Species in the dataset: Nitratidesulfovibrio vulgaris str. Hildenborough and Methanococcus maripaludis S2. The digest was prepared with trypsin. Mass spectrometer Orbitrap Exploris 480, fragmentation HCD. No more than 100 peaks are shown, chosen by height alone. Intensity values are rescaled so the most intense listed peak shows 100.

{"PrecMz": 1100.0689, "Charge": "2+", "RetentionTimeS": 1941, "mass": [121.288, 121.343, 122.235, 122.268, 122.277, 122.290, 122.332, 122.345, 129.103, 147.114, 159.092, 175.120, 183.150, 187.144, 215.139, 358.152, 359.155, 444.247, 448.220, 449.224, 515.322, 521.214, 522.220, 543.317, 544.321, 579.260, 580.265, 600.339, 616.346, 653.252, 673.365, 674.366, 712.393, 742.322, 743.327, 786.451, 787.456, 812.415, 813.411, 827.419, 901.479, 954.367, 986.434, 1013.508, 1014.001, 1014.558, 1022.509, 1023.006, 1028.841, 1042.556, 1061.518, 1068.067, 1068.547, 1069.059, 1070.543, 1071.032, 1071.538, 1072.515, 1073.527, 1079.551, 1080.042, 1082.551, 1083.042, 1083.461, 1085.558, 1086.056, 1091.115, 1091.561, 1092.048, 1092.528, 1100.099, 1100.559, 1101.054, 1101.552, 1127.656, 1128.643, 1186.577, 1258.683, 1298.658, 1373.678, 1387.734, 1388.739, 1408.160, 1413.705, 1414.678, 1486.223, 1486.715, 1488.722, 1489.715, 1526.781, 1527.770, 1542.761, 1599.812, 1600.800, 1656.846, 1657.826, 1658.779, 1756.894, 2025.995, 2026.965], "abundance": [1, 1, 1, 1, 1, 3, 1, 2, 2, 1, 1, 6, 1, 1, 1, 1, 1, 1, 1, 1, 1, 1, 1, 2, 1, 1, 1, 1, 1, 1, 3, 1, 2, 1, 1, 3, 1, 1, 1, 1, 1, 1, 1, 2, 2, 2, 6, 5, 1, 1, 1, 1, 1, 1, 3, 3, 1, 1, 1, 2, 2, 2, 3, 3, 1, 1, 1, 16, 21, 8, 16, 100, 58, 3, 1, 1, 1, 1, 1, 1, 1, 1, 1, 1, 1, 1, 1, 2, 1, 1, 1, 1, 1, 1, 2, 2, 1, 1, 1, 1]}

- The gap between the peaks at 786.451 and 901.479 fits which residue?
  Measured gap 115.028 versus residue mass 115.027: a match to aspartate (D).

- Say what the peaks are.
  175.12 y1 +R | 616.35 y6 | 673.37 y7 +G | 786.45 y8 +I | 901.48 y9 +D | 1014.56 y10 +L | 1127.66 y11 +I | 1258.68 y12 +M | 1387.73 y13 +E | 1599.81 y15 +PD | 1656.85 y16 +G | 444.25 b4 | 543.32 b5 +V | 600.34 b6 +G | 812.42 b8 +PD | 1072.52 b10 +EM | 1298.66 b12 +IL | 1413.71 b13 +D | 1526.78 b14 +I | 515.32 a5 | 1091.56 prec-17(2+) | 544.32 b5+i | 674.37 y7+i | 787.46 y8+i | 1073.53 b10+i | 1388.74 y13+i

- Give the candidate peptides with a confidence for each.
  KVSEVGPDEMILDIGPATATR
Certainty: good, 90%
Other contenders: n/a
Probable co-eluting peptide: YMLGGVPQELREDSFFRR, charge 2, m/z 1100.56; its peaks: 712.39 y5 | 827.42 y6 | 1488.72 b13 | 2026.00 b17